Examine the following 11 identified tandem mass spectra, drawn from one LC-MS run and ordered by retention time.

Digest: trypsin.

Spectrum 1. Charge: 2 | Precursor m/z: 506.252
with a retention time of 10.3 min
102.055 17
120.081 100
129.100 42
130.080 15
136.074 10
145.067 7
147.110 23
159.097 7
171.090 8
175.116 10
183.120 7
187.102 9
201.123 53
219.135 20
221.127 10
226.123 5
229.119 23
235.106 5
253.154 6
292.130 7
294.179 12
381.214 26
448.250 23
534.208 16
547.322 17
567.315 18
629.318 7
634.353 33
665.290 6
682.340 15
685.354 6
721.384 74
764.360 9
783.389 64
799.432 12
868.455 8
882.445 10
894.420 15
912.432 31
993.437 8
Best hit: VETDSVSFK
Assignment confidence: 0.99
Modifications: none
Bonds covered: 7 of 8
Order taken from the database: S5-V6
Peaks accounted for: E immonium 102.055; F immonium 120.081; y1 147.110; a2 201.123; b2 229.119; int. SF 235.106; y2 294.179; y3 381.214; y5 567.315; y6 682.340; y7 783.389; y8-18 894.420; y8 912.432

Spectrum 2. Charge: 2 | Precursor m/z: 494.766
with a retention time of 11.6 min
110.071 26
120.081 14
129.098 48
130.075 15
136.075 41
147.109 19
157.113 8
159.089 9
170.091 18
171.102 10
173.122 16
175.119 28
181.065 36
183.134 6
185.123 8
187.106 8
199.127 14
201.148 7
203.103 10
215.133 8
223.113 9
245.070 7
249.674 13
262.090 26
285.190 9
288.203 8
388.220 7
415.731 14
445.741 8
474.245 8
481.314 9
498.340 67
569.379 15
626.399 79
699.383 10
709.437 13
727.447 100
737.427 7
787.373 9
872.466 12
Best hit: NM[Oxidation]TGAPLLR
Assignment confidence: 0.99
Modifications: oxidation on M2
Bonds covered: 6 of 8
Order taken from the database: N1-M2, P6-L7
Peaks accounted for: y1 175.119; y4^2 249.674; b2 262.090; y5^2 285.190; y2 288.203; y4-17 481.314; y4 498.340; y5 569.379; y6 626.399; y7-18 709.437; y7 727.447

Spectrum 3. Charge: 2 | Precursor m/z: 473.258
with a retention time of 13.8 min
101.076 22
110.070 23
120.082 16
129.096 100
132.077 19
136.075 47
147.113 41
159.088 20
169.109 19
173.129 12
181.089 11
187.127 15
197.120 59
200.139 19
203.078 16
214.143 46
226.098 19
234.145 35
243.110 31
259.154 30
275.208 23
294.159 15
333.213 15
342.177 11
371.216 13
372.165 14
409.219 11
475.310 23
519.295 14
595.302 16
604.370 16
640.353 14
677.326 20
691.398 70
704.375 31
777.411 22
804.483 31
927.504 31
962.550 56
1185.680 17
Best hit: QINAWVSK
Assignment confidence: 0.90
Modifications: none
Bonds covered: 5 of 7
Order taken from the database: Q1-I2, N3-A4
Peaks accounted for: y1 147.113; y2 234.145; y3 333.213; b4-18 409.219; y4 519.295; b5-18 595.302; y6 704.375

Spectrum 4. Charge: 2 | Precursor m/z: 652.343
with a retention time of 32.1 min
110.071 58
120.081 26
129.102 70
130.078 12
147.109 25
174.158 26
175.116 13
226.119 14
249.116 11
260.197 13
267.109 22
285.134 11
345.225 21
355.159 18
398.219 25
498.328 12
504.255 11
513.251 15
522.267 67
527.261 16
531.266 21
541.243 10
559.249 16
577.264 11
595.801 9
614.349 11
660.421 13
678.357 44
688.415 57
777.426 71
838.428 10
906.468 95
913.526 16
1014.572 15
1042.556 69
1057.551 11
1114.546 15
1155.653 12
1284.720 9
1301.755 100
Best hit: LFHEVFADAVR
Assignment confidence: 0.99
Modifications: none
Bonds covered: 7 of 10
Order taken from the database: F6-D8, A9-V10
Peaks accounted for: H immonium 110.071; F immonium 120.081; y1 175.116; int. HE 267.109; int. FH 285.134; y3 345.225; b3 398.219; y9^2 522.267; b4 527.261; y10^2 595.801; y6 678.357; y7 777.426; y8 906.468

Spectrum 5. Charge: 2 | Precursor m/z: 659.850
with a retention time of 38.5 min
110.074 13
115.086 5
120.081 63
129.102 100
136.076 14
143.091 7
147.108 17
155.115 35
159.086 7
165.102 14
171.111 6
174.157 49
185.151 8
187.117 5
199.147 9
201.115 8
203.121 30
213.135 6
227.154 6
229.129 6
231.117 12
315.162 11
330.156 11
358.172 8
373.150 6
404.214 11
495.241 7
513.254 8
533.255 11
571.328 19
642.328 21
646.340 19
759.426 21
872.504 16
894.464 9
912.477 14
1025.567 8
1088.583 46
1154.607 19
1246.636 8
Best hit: VMSELLLEGEAK
Assignment confidence: 0.99
Modifications: none
Bonds covered: 6 of 11
Order taken from the database: V1-M2, S3-E4, G9-K12
Peaks accounted for: y1-18 129.102; a2 203.121; b2 231.117; y6-17^2 315.162; y4 404.214; y5 533.255; y6 646.340; y7 759.426; y8 872.504; y10 1088.583

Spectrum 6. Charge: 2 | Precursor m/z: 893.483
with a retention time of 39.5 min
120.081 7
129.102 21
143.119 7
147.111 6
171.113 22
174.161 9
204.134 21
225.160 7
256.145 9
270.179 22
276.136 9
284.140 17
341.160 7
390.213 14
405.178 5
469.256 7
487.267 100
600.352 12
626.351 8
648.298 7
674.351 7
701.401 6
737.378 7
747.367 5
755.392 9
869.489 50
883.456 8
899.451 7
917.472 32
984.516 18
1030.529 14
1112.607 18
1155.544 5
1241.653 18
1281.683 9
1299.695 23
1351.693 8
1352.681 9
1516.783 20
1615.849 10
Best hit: VAVFQEKDPATLPWGK
Assignment confidence: 0.99
Modifications: none
Bonds covered: 12 of 15
Order taken from the database: V1-A2, F4-Q5, P9-A10
Peaks accounted for: F immonium 120.081; y1-18 129.102; a2 143.119; y1 147.111; b2 171.113; y2 204.134; int. PW-28 256.145; b3 270.179; int. FQ 276.136; int. PW 284.140; int. PWG 341.160; y3 390.213; int. FQE 405.178; y4-18 469.256; y4 487.267; y5 600.352; b6 674.351; y6 701.401; y8 869.489; b8 917.472; y9 984.516; y10 1112.607; y11 1241.653; b12-18 1281.683; b12 1299.695; y12-18 1351.693; y12-17 1352.681; y13 1516.783; y14 1615.849

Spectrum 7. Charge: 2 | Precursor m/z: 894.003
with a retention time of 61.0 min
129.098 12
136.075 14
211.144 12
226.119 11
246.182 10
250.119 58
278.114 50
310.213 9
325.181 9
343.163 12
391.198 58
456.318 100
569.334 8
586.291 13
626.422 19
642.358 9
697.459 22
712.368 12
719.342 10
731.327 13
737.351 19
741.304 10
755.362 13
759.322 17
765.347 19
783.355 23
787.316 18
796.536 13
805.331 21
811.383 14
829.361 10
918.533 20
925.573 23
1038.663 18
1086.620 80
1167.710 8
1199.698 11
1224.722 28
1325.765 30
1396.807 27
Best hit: NYLATGEIEVAGIPLVK
Assignment confidence: 0.99
Modifications: none
Bonds covered: 12 of 16
Order taken from the database: N1-Y2, G12-I13, P14-L15, V16-K17
Peaks accounted for: Y immonium 136.075; int. IP 211.144; y2 246.182; a2 250.119; b2 278.114; int. PLV 310.213; b3 391.198; y4 456.318; y6 626.422; y7 697.459; y8 796.536; y9 925.573; y10 1038.663; y11 1167.710; y12 1224.722; y13 1325.765; y14 1396.807

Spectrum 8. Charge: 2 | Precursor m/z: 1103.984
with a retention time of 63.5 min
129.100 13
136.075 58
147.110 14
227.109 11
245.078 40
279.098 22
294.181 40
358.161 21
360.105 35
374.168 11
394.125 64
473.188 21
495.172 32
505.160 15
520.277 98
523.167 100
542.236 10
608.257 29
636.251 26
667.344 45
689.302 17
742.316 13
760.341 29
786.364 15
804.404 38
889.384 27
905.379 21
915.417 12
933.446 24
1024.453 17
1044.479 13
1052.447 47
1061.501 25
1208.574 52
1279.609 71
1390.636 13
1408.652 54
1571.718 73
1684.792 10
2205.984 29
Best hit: YDDEIYEAFQEHFPEFK
Assignment confidence: 0.99
Modifications: none
Bonds covered: 13 of 16
Order taken from the database: Y1-D2, P14-E15, F16-K17
Peaks accounted for: Y immonium 136.075; int. DE 245.078; b2 279.098; y2 294.181; int. DEI 358.161; int. DDE 360.105; b3 394.125; int. DDEI 473.188; a4 495.172; b4-18 505.160; y4 520.277; b4 523.167; int. FQEH 542.236; a5 608.257; b5 636.251; y5 667.344; y12^2 786.364; y6 804.404; y7 933.446; y8-17 1044.479; y8 1061.501; y9 1208.574; y10 1279.609; y11-18 1390.636; y11 1408.652; y12 1571.718; y13 1684.792

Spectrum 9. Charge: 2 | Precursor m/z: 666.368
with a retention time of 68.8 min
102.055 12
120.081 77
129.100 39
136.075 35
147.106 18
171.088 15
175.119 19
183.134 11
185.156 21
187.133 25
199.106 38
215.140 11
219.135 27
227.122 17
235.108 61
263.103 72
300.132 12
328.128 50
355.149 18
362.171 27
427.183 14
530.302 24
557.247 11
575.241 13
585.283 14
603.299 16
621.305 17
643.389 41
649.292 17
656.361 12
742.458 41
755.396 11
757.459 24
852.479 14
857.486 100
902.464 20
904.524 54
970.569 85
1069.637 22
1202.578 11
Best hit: DFVIDVLQQVR
Assignment confidence: 0.99
Modifications: none
Bonds covered: 7 of 10
Order taken from the database: D1-F2, Q8-V10
Peaks accounted for: F immonium 120.081; y1 175.119; a2 235.108; b2 263.103; b3 362.171; y4 530.302; y5 643.389; y6 742.458; y7 857.486; y8 970.569; y9 1069.637

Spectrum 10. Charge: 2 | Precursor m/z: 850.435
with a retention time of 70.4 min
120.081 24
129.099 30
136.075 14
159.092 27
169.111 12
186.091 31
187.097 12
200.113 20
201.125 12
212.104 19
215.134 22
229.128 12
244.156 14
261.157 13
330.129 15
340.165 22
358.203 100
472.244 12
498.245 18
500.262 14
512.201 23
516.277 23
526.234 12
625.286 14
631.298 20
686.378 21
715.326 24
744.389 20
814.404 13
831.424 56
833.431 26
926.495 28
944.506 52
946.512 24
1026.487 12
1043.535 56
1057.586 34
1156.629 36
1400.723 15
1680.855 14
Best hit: ELDWLDELTLNNPK
Assignment confidence: 0.90
Modifications: none
Bonds covered: 5 of 13
Order taken from the database: E1-W4, D6-L8, T9-L10, N12-K14
Peaks accounted for: W immonium 159.092; a2 215.134; y3 358.203; y4 472.244; b4-18 526.234; y6 686.378; y9-17 1026.487; y9 1043.535; y10 1156.629

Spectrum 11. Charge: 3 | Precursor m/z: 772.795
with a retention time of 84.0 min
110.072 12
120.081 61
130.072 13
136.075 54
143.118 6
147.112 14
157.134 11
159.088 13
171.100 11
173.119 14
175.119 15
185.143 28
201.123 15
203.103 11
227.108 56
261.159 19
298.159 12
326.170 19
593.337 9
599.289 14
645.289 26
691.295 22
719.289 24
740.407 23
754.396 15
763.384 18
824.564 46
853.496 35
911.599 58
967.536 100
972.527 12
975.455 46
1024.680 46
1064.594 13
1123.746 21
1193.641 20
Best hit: AIAHISFINPEVISPLLAVAIK
Assignment confidence: 0.90
Modifications: none
Bonds covered: 10 of 21
Order taken from the database: A1-S6, P15-I21
Peaks accounted for: H immonium 110.072; F immonium 120.081; y1 147.112; a2 157.134; int. IS 201.123; int. FI 261.159; int. PEV 326.170; b6 593.337; b7 740.407; y8 824.564; b8 853.496; y9 911.599; b9 967.536; y10 1024.680; b10 1064.594; y11 1123.746; b11 1193.641